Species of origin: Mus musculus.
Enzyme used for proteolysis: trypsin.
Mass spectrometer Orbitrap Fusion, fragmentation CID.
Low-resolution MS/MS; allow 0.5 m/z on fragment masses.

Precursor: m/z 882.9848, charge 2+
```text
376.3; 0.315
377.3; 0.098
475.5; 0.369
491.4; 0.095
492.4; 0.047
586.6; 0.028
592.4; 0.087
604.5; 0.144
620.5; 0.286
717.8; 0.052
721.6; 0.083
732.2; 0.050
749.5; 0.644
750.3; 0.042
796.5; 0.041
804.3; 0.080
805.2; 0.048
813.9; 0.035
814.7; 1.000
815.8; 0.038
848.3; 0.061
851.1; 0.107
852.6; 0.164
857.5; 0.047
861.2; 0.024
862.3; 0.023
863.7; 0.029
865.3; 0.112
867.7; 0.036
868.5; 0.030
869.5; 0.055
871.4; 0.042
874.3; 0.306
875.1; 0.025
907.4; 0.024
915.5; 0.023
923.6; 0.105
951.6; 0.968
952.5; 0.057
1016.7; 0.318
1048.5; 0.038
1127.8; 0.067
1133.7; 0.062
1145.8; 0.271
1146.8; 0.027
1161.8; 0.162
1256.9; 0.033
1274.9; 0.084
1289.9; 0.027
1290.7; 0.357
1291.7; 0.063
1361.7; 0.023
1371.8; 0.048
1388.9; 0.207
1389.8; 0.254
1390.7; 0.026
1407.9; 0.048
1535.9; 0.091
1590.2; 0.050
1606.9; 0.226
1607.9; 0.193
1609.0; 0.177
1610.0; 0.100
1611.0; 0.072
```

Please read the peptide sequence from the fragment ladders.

Neutral precursor mass: 1763.955 Da, from m/z 882.9848 at charge 2+.

The y-ion series, read from the C-terminus, with a start of 19.018 (water plus a proton):
y1 376.3: +357.3 = K(+229.16)
y2 475.5: +99.2 = V
y3 604.5: +129.0 = E
y5 814.7: +210.2 = possibly L/I + P
y7 1016.7: +202.0 = possibly A + M, or D + S, or T + T
y8 1145.8: +129.1 = E
y9 1274.9: +129.1 = E
y10 1388.9: +114.0 = N
From the final y ion to the whole peptide (MH+): 376.1 = F with the terminal +229.16

b ladder, starting at 1.007 for a proton, read from the N-terminus:
b2 491.4: +490.4 = possibly C(+57.02) + T, or F + N, or M(+15.99) + N, after taking off the terminal +229.16
b3 620.5: +129.1 = E
b4 749.5: +129.0 = E
b6 951.6: +202.1 = possibly A + M, or D + S, or T + T
b7 1048.5: +96.9 = P
b8 1161.8: +113.3 = L/I
b9 1290.7: +128.9 = E
b10 1389.8: +99.1 = V
Interval from the last b ion to the full peptide (MH+ less H2O): 357.2 = K(+229.16)

Partial sequence: [TMT6plex]-FNEE{202.1}PLEVK[TMT6plex]. Read L as L or I.

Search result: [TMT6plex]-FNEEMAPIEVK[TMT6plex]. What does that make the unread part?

202.1 Da is MA, whose residues add up to 202.078.
Its calculated mass is 1763.953 Da, and the precursor gives 1763.955.

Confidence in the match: very high
Matched peaks: 376.3 [y(1)], 475.5 [y(2)], 491.4 [b(2)], 586.6 [y(3)-H2O], 592.4 [a(3)], 604.5 [y(3)], 620.5 [b(3)], 721.6 [a(4)], 749.5 [b(4)], 750.3 [b(4) isotope], 814.7 [y(5)], 815.8 [y(5) isotope], 852.6 [a(5)], 867.7 [y(6)-H2O], 874.3 [prec-H2O++], 923.6 [a(6)], 951.6 [b(6)], 952.5 [b(6) isotope], 1016.7 [y(7)], 1048.5 [b(7)], 1127.8 [y(8)-H2O], 1133.7 [a(8)], 1145.8 [y(8)], 1146.8 [y(8) isotope], 1161.8 [b(8)], 1256.9 [y(9)-H2O], 1274.9 [y(9)], 1290.7 [b(9)], 1291.7 [b(9) isotope], 1361.7 [a(10)], 1388.9 [y(10)], 1389.8 [b(10)], 1390.7 [b(10) isotope]